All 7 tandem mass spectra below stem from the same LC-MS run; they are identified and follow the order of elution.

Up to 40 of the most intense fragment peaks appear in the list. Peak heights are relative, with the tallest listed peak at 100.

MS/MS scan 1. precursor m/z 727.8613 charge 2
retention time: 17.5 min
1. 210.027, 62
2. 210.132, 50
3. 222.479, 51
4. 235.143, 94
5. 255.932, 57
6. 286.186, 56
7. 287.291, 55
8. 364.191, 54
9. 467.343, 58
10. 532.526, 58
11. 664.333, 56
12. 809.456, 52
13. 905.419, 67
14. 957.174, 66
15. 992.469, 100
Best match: VYTVSSNTDVQNK
Assignment confidence: very likely
Molecular formula: C61H99N17O24; Monoisotopic mass: 1453.7049 Da; Error: +2.2 ppm; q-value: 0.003; Observed mass: 1453.708 Da
Ion assignments:
1. 210.027, 62 (unassigned)
2. 210.132, 50 (unassigned)
3. 222.479, 51 (unassigned)
4. 235.143, 94 (a2+)
5. 255.932, 57 (unassigned)
6. 286.186, 56 (unassigned)
7. 287.291, 55 (unassigned)
8. 364.191, 54 (b3+)
9. 467.343, 58 (unassigned)
10. 532.526, 58 (unassigned)
11. 664.333, 56 (unassigned)
12. 809.456, 52 (unassigned)
13. 905.419, 67 (y8+)
14. 957.174, 66 (unassigned)
15. 992.469, 100 (y9+)

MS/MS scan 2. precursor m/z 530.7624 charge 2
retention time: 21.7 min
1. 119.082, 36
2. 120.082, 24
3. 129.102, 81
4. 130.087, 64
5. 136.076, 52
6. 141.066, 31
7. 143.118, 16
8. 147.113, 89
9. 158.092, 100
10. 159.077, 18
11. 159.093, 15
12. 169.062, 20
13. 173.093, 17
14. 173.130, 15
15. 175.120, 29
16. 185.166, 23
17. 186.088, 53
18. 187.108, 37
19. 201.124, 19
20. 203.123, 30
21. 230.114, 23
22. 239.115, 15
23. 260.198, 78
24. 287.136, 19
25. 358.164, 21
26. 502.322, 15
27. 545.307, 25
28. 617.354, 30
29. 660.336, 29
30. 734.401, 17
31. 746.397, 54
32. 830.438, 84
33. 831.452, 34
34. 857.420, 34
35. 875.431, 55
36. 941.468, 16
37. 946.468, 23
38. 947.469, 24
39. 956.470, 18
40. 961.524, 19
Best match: NAEEDLELK
Assignment confidence: near certain
Molecular formula: C44H73N11O19; Monoisotopic mass: 1059.5084 Da; Error: +1.7 ppm; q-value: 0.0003; Observed mass: 1059.510 Da
Ion assignments:
1. 119.082, 36 (unassigned)
2. 120.082, 24 (unassigned)
3. 129.102, 81 (y1-H2O+)
4. 130.087, 64 (y1-NH3+)
5. 136.076, 52 (unassigned)
6. 141.066, 31 (unassigned)
7. 143.118, 16 (unassigned)
8. 147.113, 89 (y1+)
9. 158.092, 100 (a2+)
10. 159.077, 18 (unassigned)
11. 159.093, 15 (unassigned)
12. 169.062, 20 (b2-NH3+)
13. 173.093, 17 (unassigned)
14. 173.130, 15 (unassigned)
15. 175.120, 29 (unassigned)
16. 185.166, 23 (unassigned)
17. 186.088, 53 (b2+)
18. 187.108, 37 (unassigned)
19. 201.124, 19 (unassigned)
20. 203.123, 30 (unassigned)
21. 230.114, 23 (unassigned)
22. 239.115, 15 (unassigned)
23. 260.198, 78 (y2+)
24. 287.136, 19 (a3+)
25. 358.164, 21 (internal EDL)
26. 502.322, 15 (y4+)
27. 545.307, 25 (unassigned)
28. 617.354, 30 (y5+)
29. 660.336, 29 (unassigned)
30. 734.401, 17 (unassigned)
31. 746.397, 54 (y6+)
32. 830.438, 84 (unassigned)
33. 831.452, 34 (unassigned)
34. 857.420, 34 (y7-H2O+)
35. 875.431, 55 (y7+)
36. 941.468, 16 (unassigned)
37. 946.468, 23 (y8+)
38. 947.469, 24 (y8+ 13C)
39. 956.470, 18 (unassigned)
40. 961.524, 19 (unassigned)

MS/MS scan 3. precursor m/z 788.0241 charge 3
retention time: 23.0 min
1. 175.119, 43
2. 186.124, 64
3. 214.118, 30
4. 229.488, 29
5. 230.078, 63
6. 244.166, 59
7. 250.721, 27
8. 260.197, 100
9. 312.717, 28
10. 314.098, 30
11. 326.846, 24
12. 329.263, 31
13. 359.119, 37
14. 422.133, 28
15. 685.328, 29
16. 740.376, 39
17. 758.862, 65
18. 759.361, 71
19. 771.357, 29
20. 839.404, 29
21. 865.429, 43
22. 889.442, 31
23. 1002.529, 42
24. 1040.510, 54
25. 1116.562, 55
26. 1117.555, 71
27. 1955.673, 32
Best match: ASNDNMNVFNNTSNVNHNDIK
Assignment confidence: very likely
Molecular formula: C95H148N32O37S; Monoisotopic mass: 2361.0404 Da; Error: +4.3 ppm; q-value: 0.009; Observed mass: 2361.050 Da
Ion assignments:
1. 175.119, 43 (unassigned)
2. 186.124, 64 (unassigned)
3. 214.118, 30 (unassigned)
4. 229.488, 29 (unassigned)
5. 230.078, 63 (unassigned)
6. 244.166, 59 (unassigned)
7. 250.721, 27 (unassigned)
8. 260.197, 100 (y2+)
9. 312.717, 28 (unassigned)
10. 314.098, 30 (unassigned)
11. 326.846, 24 (unassigned)
12. 329.263, 31 (unassigned)
13. 359.119, 37 (unassigned)
14. 422.133, 28 (unassigned)
15. 685.328, 29 (y12++)
16. 740.376, 39 (y6+)
17. 758.862, 65 (y13++)
18. 759.361, 71 (y13++ 13C)
19. 771.357, 29 (unassigned)
20. 839.404, 29 (unassigned)
21. 865.429, 43 (y15++)
22. 889.442, 31 (unassigned)
23. 1002.529, 42 (unassigned)
24. 1040.510, 54 (y9+)
25. 1116.562, 55 (unassigned)
26. 1117.555, 71 (unassigned)
27. 1955.673, 32 (unassigned)

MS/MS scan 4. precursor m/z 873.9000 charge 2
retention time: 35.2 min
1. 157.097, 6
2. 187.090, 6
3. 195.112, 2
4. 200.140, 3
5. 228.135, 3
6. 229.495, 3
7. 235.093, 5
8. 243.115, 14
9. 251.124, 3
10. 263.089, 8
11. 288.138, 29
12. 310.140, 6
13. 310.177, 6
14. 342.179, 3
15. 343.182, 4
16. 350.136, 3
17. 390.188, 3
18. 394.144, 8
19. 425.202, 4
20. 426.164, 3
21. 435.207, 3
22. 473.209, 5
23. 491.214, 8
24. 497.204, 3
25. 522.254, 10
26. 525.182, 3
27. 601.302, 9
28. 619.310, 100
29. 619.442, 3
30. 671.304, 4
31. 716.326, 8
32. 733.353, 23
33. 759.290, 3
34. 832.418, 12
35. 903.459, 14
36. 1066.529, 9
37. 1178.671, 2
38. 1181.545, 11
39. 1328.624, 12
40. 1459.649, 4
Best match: GVMMFDYAVNPPDYK
Assignment confidence: near certain
Molecular formula: C80H115N17O23S2; Monoisotopic mass: 1745.7793 Da; Error: +3.5 ppm; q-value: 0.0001; Observed mass: 1745.785 Da
Ion assignments:
1. 157.097, 6 (b2+)
2. 187.090, 6 (unassigned)
3. 195.112, 2 (internal PP)
4. 200.140, 3 (unassigned)
5. 228.135, 3 (unassigned)
6. 229.495, 3 (unassigned)
7. 235.093, 5 (internal MM-CO)
8. 243.115, 14 (unassigned)
9. 251.124, 3 (unassigned)
10. 263.089, 8 (internal MM)
11. 288.138, 29 (b3+)
12. 310.140, 6 (internal PPD)
13. 310.177, 6 (y2+)
14. 342.179, 3 (unassigned)
15. 343.182, 4 (unassigned)
16. 350.136, 3 (internal DYA)
17. 390.188, 3 (unassigned)
18. 394.144, 8 (internal MFD)
19. 425.202, 4 (y3+)
20. 426.164, 3 (internal FDY)
21. 435.207, 3 (unassigned)
22. 473.209, 5 (unassigned)
23. 491.214, 8 (unassigned)
24. 497.204, 3 (internal FDYA)
25. 522.254, 10 (y4+)
26. 525.182, 3 (internal MMFD)
27. 601.302, 9 (y5-H2O+)
28. 619.310, 100 (y5+)
29. 619.442, 3 (unassigned)
30. 671.304, 4 (unassigned)
31. 716.326, 8 (y6-NH3+)
32. 733.353, 23 (y6+)
33. 759.290, 3 (unassigned)
34. 832.418, 12 (y7+)
35. 903.459, 14 (y8+)
36. 1066.529, 9 (y9+)
37. 1178.671, 2 (unassigned)
38. 1181.545, 11 (y10+)
39. 1328.624, 12 (y11+)
40. 1459.649, 4 (y12+)

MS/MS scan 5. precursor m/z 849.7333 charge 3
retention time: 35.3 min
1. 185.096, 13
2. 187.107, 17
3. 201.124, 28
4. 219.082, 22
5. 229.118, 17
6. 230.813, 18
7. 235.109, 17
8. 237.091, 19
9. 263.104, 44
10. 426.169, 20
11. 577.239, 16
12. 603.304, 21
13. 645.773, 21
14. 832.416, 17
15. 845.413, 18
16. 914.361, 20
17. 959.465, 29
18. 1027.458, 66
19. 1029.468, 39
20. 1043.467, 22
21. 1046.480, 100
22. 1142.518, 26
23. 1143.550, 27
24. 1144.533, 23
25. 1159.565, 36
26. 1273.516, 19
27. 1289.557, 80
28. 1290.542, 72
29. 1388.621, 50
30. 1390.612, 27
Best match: DMSTLHDNLFDVISNNQNENVK
Assignment confidence: very likely
Molecular formula: C106H167N31O40S; Monoisotopic mass: 2546.1707 Da; Error: +2.9 ppm; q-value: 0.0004; Observed mass: 2546.178 Da
Ion assignments:
1. 185.096, 13 (unassigned)
2. 187.107, 17 (unassigned)
3. 201.124, 28 (internal IS)
4. 219.082, 22 (a2+)
5. 229.118, 17 (unassigned)
6. 230.813, 18 (unassigned)
7. 235.109, 17 (internal FD-CO)
8. 237.091, 19 (unassigned)
9. 263.104, 44 (internal FD)
10. 426.169, 20 (unassigned)
11. 577.239, 16 (unassigned)
12. 603.304, 21 (y5+)
13. 645.773, 21 (unassigned)
14. 832.416, 17 (unassigned)
15. 845.413, 18 (y7+)
16. 914.361, 20 (b8+)
17. 959.465, 29 (y8+)
18. 1027.458, 66 (b9+)
19. 1029.468, 39 (y9-NH3+)
20. 1043.467, 22 (unassigned)
21. 1046.480, 100 (y9+)
22. 1142.518, 26 (b20-H2O++)
23. 1143.550, 27 (unassigned)
24. 1144.533, 23 (unassigned)
25. 1159.565, 36 (y10+)
26. 1273.516, 19 (unassigned)
27. 1289.557, 80 (b11+)
28. 1290.542, 72 (unassigned)
29. 1388.621, 50 (b12+)
30. 1390.612, 27 (unassigned)

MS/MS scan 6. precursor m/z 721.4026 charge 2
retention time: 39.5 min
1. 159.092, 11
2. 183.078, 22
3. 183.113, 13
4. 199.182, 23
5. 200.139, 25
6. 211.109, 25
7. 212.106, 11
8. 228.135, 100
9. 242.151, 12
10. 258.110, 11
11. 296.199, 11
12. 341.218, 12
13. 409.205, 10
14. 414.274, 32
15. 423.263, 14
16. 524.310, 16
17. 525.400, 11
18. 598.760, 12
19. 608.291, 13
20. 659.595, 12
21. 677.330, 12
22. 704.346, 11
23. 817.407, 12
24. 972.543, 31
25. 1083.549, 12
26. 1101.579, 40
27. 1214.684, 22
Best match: INIESFTLTYIK
Assignment confidence: very likely
Molecular formula: C68H108N14O20; Monoisotopic mass: 1440.7864 Da; Error: +2.9 ppm; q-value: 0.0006; Observed mass: 1440.791 Da
Ion assignments:
1. 159.092, 11 (unassigned)
2. 183.078, 22 (unassigned)
3. 183.113, 13 (unassigned)
4. 199.182, 23 (unassigned)
5. 200.139, 25 (a2+)
6. 211.109, 25 (b2-NH3+)
7. 212.106, 11 (unassigned)
8. 228.135, 100 (b2+)
9. 242.151, 12 (unassigned)
10. 258.110, 11 (unassigned)
11. 296.199, 11 (unassigned)
12. 341.218, 12 (b3+)
13. 409.205, 10 (unassigned)
14. 414.274, 32 (unassigned)
15. 423.263, 14 (y3+)
16. 524.310, 16 (y4+)
17. 525.400, 11 (unassigned)
18. 598.760, 12 (unassigned)
19. 608.291, 13 (unassigned)
20. 659.595, 12 (unassigned)
21. 677.330, 12 (unassigned)
22. 704.346, 11 (unassigned)
23. 817.407, 12 (unassigned)
24. 972.543, 31 (y8+)
25. 1083.549, 12 (unassigned)
26. 1101.579, 40 (y9+)
27. 1214.684, 22 (y10+)

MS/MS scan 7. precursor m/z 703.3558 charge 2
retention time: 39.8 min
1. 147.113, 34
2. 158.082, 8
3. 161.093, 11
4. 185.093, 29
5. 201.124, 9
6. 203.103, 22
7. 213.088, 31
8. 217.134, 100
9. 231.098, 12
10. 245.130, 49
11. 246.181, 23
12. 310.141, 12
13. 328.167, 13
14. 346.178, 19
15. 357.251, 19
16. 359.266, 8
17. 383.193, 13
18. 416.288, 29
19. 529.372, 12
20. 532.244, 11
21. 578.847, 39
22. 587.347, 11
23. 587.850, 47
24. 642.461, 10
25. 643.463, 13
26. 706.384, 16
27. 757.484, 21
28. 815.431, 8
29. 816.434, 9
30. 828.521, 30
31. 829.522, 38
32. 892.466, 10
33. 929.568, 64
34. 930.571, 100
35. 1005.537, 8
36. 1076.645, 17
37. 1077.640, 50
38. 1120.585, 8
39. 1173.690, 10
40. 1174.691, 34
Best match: TSPDLWSFDPLK
Assignment confidence: very likely
Molecular formula: C66H96N14O20; Monoisotopic mass: 1404.6925 Da; Error: +3.2 ppm; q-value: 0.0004; Observed mass: 1404.697 Da
Ion assignments:
1. 147.113, 34 (y1+)
2. 158.082, 8 (unassigned)
3. 161.093, 11 (a2+)
4. 185.093, 29 (unassigned)
5. 201.124, 9 (unassigned)
6. 203.103, 22 (unassigned)
7. 213.088, 31 (unassigned)
8. 217.134, 100 (unassigned)
9. 231.098, 12 (unassigned)
10. 245.130, 49 (unassigned)
11. 246.181, 23 (unassigned)
12. 310.141, 12 (unassigned)
13. 328.167, 13 (unassigned)
14. 346.178, 19 (unassigned)
15. 357.251, 19 (y3+)
16. 359.266, 8 (unassigned)
17. 383.193, 13 (unassigned)
18. 416.288, 29 (unassigned)
19. 529.372, 12 (unassigned)
20. 532.244, 11 (unassigned)
21. 578.847, 39 (unassigned)
22. 587.347, 11 (unassigned)
23. 587.850, 47 (unassigned)
24. 642.461, 10 (unassigned)
25. 643.463, 13 (unassigned)
26. 706.384, 16 (y6+)
27. 757.484, 21 (unassigned)
28. 815.431, 8 (unassigned)
29. 816.434, 9 (unassigned)
30. 828.521, 30 (unassigned)
31. 829.522, 38 (unassigned)
32. 892.466, 10 (y7+)
33. 929.568, 64 (unassigned)
34. 930.571, 100 (unassigned)
35. 1005.537, 8 (y8+)
36. 1076.645, 17 (unassigned)
37. 1077.640, 50 (unassigned)
38. 1120.585, 8 (y9+)
39. 1173.690, 10 (unassigned)
40. 1174.691, 34 (unassigned)
Another precursor seems to contribute: ETPFTADLIGIVK (2+), giving 231.098 b2+ | 246.181 y2+ | 359.266 y3+ | 416.288 y4+ | 529.372 y5+ | 642.461 y6+ | 757.484 y7+ | 828.521 y8+ | 929.568 y9+ | 1076.645 y10+ | 1173.690 y11+

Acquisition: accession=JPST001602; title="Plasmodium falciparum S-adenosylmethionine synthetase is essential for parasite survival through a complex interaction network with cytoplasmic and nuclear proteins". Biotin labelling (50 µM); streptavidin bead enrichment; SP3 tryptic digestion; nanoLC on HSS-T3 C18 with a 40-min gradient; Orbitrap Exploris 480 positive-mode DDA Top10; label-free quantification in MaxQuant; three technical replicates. The protease here was trypsin. The fragmentation method was HCD.